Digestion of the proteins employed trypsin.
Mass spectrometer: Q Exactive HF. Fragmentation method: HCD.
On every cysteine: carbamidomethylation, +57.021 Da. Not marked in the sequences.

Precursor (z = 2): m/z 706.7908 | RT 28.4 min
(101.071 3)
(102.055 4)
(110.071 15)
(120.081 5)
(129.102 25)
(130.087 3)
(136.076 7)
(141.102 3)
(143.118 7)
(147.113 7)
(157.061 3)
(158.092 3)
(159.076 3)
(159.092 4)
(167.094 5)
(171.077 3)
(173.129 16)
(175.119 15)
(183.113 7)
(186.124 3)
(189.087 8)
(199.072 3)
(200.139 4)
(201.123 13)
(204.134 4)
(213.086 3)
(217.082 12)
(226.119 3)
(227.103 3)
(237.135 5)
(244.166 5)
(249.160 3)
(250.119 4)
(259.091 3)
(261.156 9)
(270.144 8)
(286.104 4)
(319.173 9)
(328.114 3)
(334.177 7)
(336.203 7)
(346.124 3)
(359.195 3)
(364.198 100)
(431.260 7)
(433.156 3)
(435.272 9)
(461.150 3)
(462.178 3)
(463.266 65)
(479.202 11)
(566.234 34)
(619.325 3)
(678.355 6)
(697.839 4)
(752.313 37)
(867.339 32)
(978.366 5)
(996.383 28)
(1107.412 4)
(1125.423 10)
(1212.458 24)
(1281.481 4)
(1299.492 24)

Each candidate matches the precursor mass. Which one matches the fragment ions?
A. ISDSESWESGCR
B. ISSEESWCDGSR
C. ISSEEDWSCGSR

ISSEEDWSCGSR, option C. The counts of b and y ions that match are 5 for A, 8 for B and 11 for C.

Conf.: 99%
Assignments:
| m/z | ion |
|---|---|
| 102.055 | imm(E) |
| 158.092 | y1-NH3 |
| 159.092 | imm(W) |
| 173.129 | a2 |
| 175.119 | y1 |
| 183.113 | b2-H2O |
| 189.087 | int SE-CO |
| 199.072 | int SE-H2O |
| 201.123 | b2 |
| 217.082 | int SE |
| 259.091 | int EE |
| 270.144 | b3-H2O |
| 319.173 | y3 |
| 328.114 | int SEE-H2O |
| 346.124 | int SEE |
| 433.156 | int SSEE |
| 461.150 | int SEED |
| 462.178 | y4-NH3 |
| 479.202 | y4 |
| 566.234 | y5 |
| 752.313 | y6 |
| 867.339 | y7 |
| 978.366 | y8-H2O |
| 996.383 | y8 |
| 1107.412 | y9-H2O |
| 1125.423 | y9 |
| 1212.458 | y10 |
| 1281.481 | y11-H2O |
| 1299.492 | y11 |